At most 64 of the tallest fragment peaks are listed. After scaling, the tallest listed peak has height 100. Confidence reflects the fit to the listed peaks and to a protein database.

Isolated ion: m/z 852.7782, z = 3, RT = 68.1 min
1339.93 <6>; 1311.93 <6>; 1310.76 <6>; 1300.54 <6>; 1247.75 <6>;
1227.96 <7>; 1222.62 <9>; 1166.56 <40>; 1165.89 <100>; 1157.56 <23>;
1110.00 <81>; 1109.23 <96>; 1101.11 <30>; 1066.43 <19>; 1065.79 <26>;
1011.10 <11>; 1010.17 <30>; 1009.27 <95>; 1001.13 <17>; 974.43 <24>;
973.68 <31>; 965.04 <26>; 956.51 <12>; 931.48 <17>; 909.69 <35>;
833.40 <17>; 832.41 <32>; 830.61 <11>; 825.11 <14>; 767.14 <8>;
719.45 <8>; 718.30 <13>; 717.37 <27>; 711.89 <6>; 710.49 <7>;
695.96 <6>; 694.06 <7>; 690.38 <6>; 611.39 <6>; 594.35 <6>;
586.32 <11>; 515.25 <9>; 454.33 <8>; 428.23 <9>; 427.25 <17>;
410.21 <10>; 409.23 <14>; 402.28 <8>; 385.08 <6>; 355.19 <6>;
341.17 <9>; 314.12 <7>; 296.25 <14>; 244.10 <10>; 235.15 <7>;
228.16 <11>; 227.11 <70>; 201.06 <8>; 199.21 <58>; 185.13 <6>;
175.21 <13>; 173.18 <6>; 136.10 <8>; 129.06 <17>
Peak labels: y1 at 175.21, a2 at 199.21, b2 at 227.11, y3 at 402.28, b4-H2O at 409.23, b4 at 427.25, y4 at 515.25, y5 at 586.32, b6-NH3 at 594.35, b6 at 611.39, b13-H2O++ at 690.38, y6 at 717.37, y6 isotope at 718.30, y7 at 832.41, y7 isotope at 833.40, y16++ at 909.69, y8 at 931.48, y17++ at 973.68, y18++ at 1009.27, y19++ at 1065.79, y20++ at 1109.23, y21++ at 1165.89, b12 at 1310.76
ID: LLISLAQGNRDESNNVDMALVQR (99%)
Molecular formula: C106H182N34O37S
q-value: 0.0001
Protein match: Annexin (anxa11.S, Q641H0)
Residues: 334-356
Protein's organism: Xenopus laevis
Observed mass: 2555.313 Da
Residues whose order the peaks leave open: G8-E12, S13-N15, V21-Q22

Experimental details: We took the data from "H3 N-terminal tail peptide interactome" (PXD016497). The specimen is from Xenopus laevis. The protein sample was treated with trypsin for digestion. Recorded with HCD fragmentation (instrument: Orbitrap Fusion). MS2 resolution: low (0.5 m/z tolerance).